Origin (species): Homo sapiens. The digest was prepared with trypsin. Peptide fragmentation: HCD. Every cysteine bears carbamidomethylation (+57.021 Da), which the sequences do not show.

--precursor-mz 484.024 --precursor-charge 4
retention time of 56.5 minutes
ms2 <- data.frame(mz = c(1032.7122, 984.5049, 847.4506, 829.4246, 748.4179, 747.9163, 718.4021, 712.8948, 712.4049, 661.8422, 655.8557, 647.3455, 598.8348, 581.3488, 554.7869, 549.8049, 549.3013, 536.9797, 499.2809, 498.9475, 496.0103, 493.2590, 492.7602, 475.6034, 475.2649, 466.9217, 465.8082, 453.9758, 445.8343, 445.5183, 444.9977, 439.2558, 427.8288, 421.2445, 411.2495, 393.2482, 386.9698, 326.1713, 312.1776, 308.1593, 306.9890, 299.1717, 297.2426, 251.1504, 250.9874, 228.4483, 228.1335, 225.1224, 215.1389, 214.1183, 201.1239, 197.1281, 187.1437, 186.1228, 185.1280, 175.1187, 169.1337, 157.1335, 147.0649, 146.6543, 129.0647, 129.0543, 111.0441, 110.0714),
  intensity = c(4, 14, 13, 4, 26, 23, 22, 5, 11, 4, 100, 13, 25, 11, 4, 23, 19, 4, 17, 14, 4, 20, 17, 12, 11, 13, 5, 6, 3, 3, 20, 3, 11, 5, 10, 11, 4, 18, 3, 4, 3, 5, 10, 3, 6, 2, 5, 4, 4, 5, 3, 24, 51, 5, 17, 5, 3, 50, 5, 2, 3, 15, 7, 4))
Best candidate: [Gln->pyro-Glu]-QITIAINVLHEHGIVHR (0.99)
Chemical formula: C87H141N27O23; Theoretical neutral mass: 1932.0694 Da; Protein: Mitogen-activated protein kinase kinase kinase 4 (MAP3K4, Q9Y6R4); Precursor neutral mass: 1932.067 Da; Residues whose order the peaks leave open: Q1-I2, G13-I14
Peak identities: 110.0714 (Imm-H), 157.1335 (int(IA-CO)), 175.1187 (y(1)), 185.1280 (int(IA)), 186.1228 (int(NV-CO)), 187.1437 (int(IT-CO)), 197.1281 (a(2)), 214.1183 (int(NV)), 215.1389 (int(IT)), 225.1224 (b(2)), 228.1335 (int(IN)), 251.1504 (int(LH)), 299.1717 (int(AIN)), 308.1593 (b(3)-H2O), 312.1776 (y(2)), 326.1713 (b(3)), 411.2495 (y(3)), 421.2445 (b(4)-H2O), 439.2558 (b(4)), 475.2649 (y(12)(3+)), 475.6034 (y(12)(3+) 13C), 492.7602 (y(8)(2+)), 493.2590 (b(5)-NH3), 498.9475 (y(13)(3+)), 499.2809 (y(13)(3+) 13C), 549.3013 (y(9)(2+)), 549.8049 (y(9)(2+) 13C), 581.3488 (y(5)), 598.8348 (y(10)(2+)), 647.3455 (y(11)-NH3(2+)), 655.8557 (y(11)(2+)), 712.4049 (y(12)(2+)), 718.4021 (y(6)), 747.9163 (y(13)(2+)), 748.4179 (y(13)(2+) 13C), 847.4506 (y(7)), 984.5049 (y(8))